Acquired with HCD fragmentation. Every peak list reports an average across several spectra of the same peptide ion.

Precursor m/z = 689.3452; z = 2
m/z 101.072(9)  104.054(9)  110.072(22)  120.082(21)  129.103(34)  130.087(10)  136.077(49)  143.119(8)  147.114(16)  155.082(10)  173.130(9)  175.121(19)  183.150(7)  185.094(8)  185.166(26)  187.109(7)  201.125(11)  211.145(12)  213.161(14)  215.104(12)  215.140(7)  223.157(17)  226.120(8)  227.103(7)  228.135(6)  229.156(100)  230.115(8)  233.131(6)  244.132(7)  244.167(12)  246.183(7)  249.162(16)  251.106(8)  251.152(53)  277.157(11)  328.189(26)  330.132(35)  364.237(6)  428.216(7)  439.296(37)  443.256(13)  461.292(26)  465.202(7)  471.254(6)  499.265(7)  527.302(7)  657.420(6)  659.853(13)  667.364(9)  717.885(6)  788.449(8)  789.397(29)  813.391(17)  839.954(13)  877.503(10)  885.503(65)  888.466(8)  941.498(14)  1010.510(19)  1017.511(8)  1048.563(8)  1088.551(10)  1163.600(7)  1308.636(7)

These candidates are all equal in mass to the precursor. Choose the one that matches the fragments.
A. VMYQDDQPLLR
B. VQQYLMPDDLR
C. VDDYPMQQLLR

Option C. The b and y ions that match come to 1 for A, 2 for B and 8 for C.

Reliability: 99%
Peak assignments: 101.072 is imm. Q; 104.054 is imm. M; 136.077 is imm. Y; 175.121 is y1; 187.109 is a2; 215.104 is b2; 330.132 is b3; 443.256 is y7++; 788.449 is y6; 885.503 is y7; 1048.563 is y8; 1163.600 is y9